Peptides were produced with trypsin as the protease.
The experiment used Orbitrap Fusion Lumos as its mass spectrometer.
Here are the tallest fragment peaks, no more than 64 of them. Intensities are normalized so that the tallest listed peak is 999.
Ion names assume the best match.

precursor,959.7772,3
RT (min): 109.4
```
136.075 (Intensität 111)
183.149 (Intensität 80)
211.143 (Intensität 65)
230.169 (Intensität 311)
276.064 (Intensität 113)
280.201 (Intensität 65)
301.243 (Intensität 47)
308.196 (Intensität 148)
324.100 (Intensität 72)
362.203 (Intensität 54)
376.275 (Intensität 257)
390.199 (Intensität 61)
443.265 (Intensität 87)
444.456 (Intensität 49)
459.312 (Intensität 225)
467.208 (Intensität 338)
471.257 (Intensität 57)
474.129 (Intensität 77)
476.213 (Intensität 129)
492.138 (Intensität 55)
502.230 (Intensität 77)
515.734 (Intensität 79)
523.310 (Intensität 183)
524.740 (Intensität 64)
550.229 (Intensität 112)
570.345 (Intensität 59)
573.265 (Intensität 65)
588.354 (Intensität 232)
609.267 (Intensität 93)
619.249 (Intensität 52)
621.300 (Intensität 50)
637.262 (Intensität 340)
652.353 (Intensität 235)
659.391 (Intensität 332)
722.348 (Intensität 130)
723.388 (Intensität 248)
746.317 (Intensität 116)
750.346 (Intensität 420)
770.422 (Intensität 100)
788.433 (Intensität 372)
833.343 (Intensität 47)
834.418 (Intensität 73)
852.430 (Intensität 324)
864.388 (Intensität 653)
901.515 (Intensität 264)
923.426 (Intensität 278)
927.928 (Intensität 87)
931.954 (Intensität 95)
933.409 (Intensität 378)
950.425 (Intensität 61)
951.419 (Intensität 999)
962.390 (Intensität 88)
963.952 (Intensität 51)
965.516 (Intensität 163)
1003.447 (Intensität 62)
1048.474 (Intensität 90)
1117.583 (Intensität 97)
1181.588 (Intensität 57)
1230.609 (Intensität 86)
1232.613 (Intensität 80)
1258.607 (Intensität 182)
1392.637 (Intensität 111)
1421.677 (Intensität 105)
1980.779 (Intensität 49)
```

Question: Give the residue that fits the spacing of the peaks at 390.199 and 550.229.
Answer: The peaks are 160.030 apart, matching cysteine (C) with carbamidomethylation with residue mass 160.031.

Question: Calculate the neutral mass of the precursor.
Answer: The expression (m/z − 1.00728) × 3 evaluates to 2876.310 Da.

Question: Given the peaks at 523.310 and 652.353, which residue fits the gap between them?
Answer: A residue mass of 129.043, that of glutamate (E), matches the observed gap of 129.043.

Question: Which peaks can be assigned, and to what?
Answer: 136.075: imm. Y, 183.149: internal PL-CO, 211.143: internal PL, 230.169: intact tag, 276.064: internal C(+57.02)D, 308.196: internal PPL, 324.100: internal YC(+57.02), 376.275: y1, 390.199: b1, 459.312: y2-CH4SO, 471.257: internal PPLY, 492.138: internal C(+57.02)DSE, 523.310: y2, 550.229: b2, 588.354: y3-CH4SO, 609.267: a3, 619.249: b3-H2O, 637.262: b3, 652.353: y3, 659.391: y4-CH4SO, 722.348: a4, 723.388: y4, 746.317: internal PPLYC(+57.02)D, 750.346: b4, 788.433: y5-CH4SO, 834.418: y5-H2O, 852.430: y5, 864.388: b5, 901.515: y6-CH4SO, 923.426: a6, 931.954: y14-CH4SO 2+, 933.409: b6-H2O, 951.419: b6, 963.952: y14 2+, 965.516: y6, 1048.474: b7, 1181.588: y8, 1230.609: a9, 1232.613: y9-CH4SO, 1258.607: b9, 1421.677: b10

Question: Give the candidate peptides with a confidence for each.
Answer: (+229.16)-C(+57.02)C(+57.02)SINSPPLYC(+57.02)DSEIEAEM(+15.99)K(+229.16)
How sure: confident
Other contenders: none